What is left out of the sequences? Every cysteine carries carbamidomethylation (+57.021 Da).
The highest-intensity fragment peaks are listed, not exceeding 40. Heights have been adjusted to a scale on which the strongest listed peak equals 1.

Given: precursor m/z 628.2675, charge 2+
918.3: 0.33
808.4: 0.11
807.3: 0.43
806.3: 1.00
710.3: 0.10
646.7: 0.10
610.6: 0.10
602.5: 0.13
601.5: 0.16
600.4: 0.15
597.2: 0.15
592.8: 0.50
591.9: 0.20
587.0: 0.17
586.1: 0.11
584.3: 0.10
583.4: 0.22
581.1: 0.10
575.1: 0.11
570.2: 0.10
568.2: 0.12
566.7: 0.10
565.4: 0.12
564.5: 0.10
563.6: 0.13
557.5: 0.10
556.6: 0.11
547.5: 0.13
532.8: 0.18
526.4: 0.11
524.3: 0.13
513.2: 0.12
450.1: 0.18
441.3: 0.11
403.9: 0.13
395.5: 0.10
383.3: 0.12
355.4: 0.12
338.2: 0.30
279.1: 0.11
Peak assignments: y2 at 338.2 | y4 at 524.3 | y6(2+) at 355.4 | y7 at 806.3 | y7(2+) at 403.9 | b2 at 279.1 | b4 at 450.1 | b9 at 918.3 | y7+i at 807.3
Top hit: YDGNPGQADYR
Confidence: high
Mods: none; Chemical formula: C53H74N16O20; Monoisotopic mass: 1254.5265 Da; Error: -4.8 ppm; Matched intensity: 39%; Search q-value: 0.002; Protein's organism: Pseudomonas putida; Precursor neutral mass: 1254.520 Da; Order taken from the database: Y1-D2, G3-N4, G6-Q7, A8-D9, Y10-R11

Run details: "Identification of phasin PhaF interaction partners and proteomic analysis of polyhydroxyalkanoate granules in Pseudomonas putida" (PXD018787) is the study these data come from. The material is from Pseudomonas putida KT2440. The study identifies proteins interacting with the PHA granule phasin PhaF in Pseudomonas putida KT2440 by His6-PhaF pull-down compared with no-bait controls on Ni-Sepharose. Separately, the PHA granule-associated proteome was determined using granules isolated by glycerol or sucrose gradient methods from cells grown under nitrogen-limited, PHA-accumulating conditions. Recorded for this sample: strain: KT2440; material: PHA granules; medium: M63 nitrogen-limited minimal medium with 15 mM sodium octanoate; time: 24 hours; extract: glycerol gradient granule isolation. Cleavage enzyme: trypsin. The spectra come from LTQ Orbitrap Velos, and fragmentation was by CID. Expect fragment mass errors of up to 0.5 m/z.